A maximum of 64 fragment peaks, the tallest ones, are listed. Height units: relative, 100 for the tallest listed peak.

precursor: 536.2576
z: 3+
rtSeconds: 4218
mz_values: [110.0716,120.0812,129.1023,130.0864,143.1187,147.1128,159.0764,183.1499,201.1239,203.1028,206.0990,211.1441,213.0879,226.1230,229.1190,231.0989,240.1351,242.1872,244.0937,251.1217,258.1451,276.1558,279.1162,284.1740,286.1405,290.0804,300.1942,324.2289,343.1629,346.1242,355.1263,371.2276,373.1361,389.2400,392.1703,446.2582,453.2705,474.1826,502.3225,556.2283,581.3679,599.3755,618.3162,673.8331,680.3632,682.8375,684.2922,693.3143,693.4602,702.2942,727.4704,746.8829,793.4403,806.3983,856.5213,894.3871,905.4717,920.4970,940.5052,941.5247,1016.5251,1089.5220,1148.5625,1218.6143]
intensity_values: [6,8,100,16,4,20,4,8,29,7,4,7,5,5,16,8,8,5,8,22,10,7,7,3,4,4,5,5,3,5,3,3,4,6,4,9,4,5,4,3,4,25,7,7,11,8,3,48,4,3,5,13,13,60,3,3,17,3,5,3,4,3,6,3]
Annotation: 120.08 imm F, 201.12 a2, 229.12 b2, 343.16 int. DQV, 346.12 int. TED, 355.13 int. EDQ-H2O, 373.14 int. EDQ, 392.17 y3, 474.18 int. TEDQ, 556.23 b5-H2O, 684.29 b6-H2O, 693.31 y6, 702.29 b6, 806.40 y7, 905.47 y8, 1148.56 y10
Shortlist: {"VETEDQVLAT(-18.01)FC(+57.02)GR": 0.40}
Neutral mass: 1605.751 Da

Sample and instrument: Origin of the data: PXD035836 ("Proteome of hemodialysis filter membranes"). Sampled organism(s): Homo sapiens. The peptides result from digestion with trypsin. Fragmentation = HCD.